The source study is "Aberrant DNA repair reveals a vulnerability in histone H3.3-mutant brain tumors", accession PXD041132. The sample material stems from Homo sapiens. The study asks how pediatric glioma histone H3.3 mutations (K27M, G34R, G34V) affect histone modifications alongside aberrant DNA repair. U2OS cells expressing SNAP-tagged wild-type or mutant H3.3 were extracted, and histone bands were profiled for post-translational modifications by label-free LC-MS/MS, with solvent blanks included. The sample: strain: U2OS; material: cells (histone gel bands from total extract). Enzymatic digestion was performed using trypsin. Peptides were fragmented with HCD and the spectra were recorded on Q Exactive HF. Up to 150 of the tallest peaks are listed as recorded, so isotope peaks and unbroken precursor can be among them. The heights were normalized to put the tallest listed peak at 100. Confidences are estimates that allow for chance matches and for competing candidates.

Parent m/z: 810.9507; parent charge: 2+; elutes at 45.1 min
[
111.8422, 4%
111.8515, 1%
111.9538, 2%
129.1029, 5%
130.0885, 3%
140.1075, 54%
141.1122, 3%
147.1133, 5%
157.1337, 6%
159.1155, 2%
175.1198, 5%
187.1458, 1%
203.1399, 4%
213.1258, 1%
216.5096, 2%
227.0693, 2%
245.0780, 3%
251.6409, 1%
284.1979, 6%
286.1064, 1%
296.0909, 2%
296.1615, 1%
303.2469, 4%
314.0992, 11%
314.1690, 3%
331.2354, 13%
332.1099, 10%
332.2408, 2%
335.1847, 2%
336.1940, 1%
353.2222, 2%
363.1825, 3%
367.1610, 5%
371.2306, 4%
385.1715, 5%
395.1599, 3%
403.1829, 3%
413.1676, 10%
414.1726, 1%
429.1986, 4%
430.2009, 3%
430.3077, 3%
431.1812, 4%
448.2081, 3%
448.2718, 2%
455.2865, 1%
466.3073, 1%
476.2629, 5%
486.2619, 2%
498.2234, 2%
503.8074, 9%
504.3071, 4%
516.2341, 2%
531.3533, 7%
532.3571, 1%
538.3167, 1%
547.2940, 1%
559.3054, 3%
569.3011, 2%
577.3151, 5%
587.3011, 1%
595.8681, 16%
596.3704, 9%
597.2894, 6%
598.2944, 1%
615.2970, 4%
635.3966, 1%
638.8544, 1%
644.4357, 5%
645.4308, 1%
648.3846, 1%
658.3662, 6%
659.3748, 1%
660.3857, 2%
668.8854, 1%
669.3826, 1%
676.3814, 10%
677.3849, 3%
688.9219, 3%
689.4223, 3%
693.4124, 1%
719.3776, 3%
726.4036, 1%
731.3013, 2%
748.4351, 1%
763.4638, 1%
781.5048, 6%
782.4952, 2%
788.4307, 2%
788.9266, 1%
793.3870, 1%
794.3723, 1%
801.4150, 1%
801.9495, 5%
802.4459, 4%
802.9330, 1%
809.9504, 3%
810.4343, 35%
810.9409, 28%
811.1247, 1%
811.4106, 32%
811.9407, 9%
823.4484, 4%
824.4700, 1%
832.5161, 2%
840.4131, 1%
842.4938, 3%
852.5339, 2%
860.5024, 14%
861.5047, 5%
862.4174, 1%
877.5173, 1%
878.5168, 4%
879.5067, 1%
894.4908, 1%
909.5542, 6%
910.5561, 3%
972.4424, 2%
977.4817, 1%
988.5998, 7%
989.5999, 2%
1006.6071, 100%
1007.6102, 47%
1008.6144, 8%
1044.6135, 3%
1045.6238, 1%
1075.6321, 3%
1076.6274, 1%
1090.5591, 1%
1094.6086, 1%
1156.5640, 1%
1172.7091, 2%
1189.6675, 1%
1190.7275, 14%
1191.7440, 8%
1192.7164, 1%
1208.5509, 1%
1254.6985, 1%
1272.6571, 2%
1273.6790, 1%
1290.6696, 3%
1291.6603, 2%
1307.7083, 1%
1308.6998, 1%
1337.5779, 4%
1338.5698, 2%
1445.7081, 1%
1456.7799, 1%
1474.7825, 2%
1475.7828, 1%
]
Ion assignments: 147.11 [y(1) +K], 331.24 [y(2) +K[Propionyl]], 430.31 [y(3) +V], 531.35 [y(4) +T], 644.44 [y(5) +L], 852.53 [y(7) +AH], 909.55 [y(8) +G], 455.29 [y(8)++], 1006.61 [y(9) +P], 503.81 [y(9)++], 1190.73 [y(10) +K[Propionyl]], 595.87 [y(10)++], 688.92 [y(12)++ +SV], 245.08 [b(2) +ED], 332.11 [b(3) +S], 431.18 [b(4) +V], 615.30 [b(5) +K[Propionyl]], 840.41 [b(8) +PGA], 977.48 [b(9) +H], 1090.56 [b(10) +L], 1290.67 [b(12) +TV], 1474.78 [b(13) +K[Propionyl]], 129.10 [y(1)-H2O], 130.09 [y(1)-NH3], 988.60 [y(9)-H2O], 1172.71 [y(10)-H2O], 227.07 [b(2)-H2O], 314.10 [b(3)-H2O], 413.17 [b(4)-H2O], 597.29 [b(5)-H2O], 587.30 [b(11)-H2O++], 1272.66 [b(12)-H2O], 1456.78 [b(13)-H2O], 403.18 [a(4)], 801.95 [p-H2O++], 284.20 [internal-VK[Propionyl]], 353.22 [internal-SVK[Propionyl]-H2O], 371.23 [internal-SVK[Propionyl]], 476.26 [internal-PGAHL], 577.32 [internal-PGAHLT], 332.24 [y(2) isotope], 414.17 [b(4)-H2O isotope], 504.31 [y(9)++ isotope], 532.36 [y(4) isotope], 596.37 [y(10)++ isotope], 598.29 [b(5)-H2O isotope], 689.42 [y(12)++ isotope], 802.45 [p-H2O++ isotope], 910.56 [y(8) isotope], 989.60 [y(9)-H2O isotope], 1007.61 [y(9) isotope], 1008.61 [y(9) 2nd isotope], 1475.78 [b(13) isotope]
Rank 1: EDSVK[Propionyl]PGAHLTVK[Propionyl]K [90%]
Mods: propionylation on K5 and propionylation on K13 | Precursor mass error: -0.9 ppm | Matched intensity: 50% | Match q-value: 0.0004 | Measured neutral mass: 1619.887 Da | Residues the ladder does not order: E1-D2